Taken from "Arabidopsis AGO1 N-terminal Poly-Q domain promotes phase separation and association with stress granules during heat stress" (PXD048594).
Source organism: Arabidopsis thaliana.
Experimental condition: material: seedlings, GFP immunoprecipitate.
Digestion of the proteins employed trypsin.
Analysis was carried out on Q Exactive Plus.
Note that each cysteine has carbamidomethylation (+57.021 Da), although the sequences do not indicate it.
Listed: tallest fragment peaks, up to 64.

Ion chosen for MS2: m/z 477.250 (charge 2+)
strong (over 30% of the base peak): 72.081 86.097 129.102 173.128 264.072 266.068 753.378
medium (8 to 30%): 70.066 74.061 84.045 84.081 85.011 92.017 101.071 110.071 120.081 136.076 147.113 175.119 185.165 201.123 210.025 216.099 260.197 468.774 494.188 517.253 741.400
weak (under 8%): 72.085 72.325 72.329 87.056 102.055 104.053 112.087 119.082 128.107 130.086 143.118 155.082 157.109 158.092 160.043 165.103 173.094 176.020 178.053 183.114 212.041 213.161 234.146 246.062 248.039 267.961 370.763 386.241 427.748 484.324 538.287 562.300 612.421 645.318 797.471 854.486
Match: TVTNYDIK
Posterior probability: 0.90
Other candidates: -
Mods: none; Elemental formula: C42H68N10O15; Calculated monoisotopic mass: 952.4866 Da; Share of listed intensity explained: 48%; Cleavages seen: 4 of 7; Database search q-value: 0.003; Neutral mass: 952.485 Da; Order not shown by the fragments: T1-V2, T3-N4, Y5-D6
Marked peaks: {"a2": 173.128, "L/I immonium": 86.097, "y1-H2O": 129.102, "V immonium": 72.081, "y6": 753.378, "b2": 201.123, "K-NH3 immonium": 84.081, "y1": 147.113, "a1": 74.061, "Y immonium": 136.076, "y2": 260.197, "internal TNYD": 494.188, "y1-NH3": 130.086, "N immonium": 87.056, "b2-H2O": 183.114, "y4": 538.287}